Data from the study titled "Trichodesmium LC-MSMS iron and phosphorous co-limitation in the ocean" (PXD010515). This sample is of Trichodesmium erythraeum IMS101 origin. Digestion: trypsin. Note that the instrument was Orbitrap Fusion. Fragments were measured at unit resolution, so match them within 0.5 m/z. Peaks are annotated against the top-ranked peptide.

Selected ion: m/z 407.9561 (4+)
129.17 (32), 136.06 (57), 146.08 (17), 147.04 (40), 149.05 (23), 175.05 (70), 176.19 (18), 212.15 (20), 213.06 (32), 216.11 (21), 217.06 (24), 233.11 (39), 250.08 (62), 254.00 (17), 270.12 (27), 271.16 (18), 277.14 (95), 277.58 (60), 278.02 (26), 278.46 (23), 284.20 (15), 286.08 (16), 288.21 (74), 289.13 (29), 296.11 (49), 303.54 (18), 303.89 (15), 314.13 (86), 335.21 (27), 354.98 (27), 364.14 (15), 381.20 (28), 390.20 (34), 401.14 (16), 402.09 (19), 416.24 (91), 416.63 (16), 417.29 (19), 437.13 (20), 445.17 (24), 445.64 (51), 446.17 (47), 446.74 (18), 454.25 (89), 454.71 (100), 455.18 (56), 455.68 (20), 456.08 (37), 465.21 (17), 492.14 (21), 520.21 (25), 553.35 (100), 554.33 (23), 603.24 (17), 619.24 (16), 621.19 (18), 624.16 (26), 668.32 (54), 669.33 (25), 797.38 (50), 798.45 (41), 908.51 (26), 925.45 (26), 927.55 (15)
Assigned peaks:
mz,ion
175.05,y1
288.21,y2
416.24,y3
553.35,y4
277.14,y4^2
668.32,y5
797.38,y6
925.45,y7
520.21,y8^2
416.63,b7^2
270.12,y2-H2O
250.08,a2
136.06,imm Y
554.33,y4+i
669.33,y5+i
Assignment: NYPDTLQEDHKIR
Posterior probability: 99%
Lower-ranked matches: -
Modifications: none; Calculated monoisotopic mass: 1627.7954 Da; From protein: Small ribosomal subunit protein uS3 (rpsC, Q110B3); Protein positions: 28-40; Species: Trichodesmium erythraeum; Neutral mass: 1627.795 Da